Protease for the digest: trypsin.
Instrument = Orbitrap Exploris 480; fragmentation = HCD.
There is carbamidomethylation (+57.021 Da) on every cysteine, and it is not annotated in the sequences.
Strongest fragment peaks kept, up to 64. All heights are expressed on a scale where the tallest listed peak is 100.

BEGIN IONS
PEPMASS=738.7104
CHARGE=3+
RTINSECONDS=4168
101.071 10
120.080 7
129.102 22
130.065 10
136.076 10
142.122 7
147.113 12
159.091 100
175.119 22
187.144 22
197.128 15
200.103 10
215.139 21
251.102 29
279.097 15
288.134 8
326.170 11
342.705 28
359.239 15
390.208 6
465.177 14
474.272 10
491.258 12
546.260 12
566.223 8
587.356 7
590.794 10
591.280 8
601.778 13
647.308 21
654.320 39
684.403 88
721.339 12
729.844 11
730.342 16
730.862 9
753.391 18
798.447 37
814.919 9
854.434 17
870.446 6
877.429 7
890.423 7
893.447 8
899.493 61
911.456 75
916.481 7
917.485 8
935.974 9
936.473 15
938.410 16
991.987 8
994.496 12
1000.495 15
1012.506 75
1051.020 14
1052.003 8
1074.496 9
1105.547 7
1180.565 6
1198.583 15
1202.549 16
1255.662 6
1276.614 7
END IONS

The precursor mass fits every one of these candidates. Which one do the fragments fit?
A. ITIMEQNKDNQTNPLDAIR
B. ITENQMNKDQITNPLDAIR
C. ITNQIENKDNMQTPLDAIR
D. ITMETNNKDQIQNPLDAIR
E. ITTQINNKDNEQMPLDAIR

Select B (ITENQMNKDQITNPLDAIR).

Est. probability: 0.99
Fragment assignments: 101.071 is imm. Q; 175.119 is y1; 187.144 is a2; 197.128 is b2-H2O; 215.139 is b2; 326.170 is b3-H2O; 342.705 is y6^2+; 359.239 is y3; 587.356 is y5; 601.778 is b10^2+; 684.403 is y6; 798.447 is y7; 814.919 is y14^2+; 870.446 is y15-NH3^2+; 899.493 is y8; 935.974 is y16^2+; 936.473 is y16^2+ 13C; 991.987 is y17-NH3^2+; 1000.495 is y17^2+; 1051.020 is y18^2+; 1074.496 is b9; 1202.549 is b10; 1255.662 is y11
Apparently also in the isolation window: DYWTGTVYTTNR/2 at m/z 738.84, with 279.097 is b2; 390.208 is y3; 465.177 is b3; 491.258 is y4; 566.223 is b4; 654.320 is y5; 753.391 is y6; 854.434 is y7; 911.456 is y8; 1012.506 is y9; 1198.583 is y10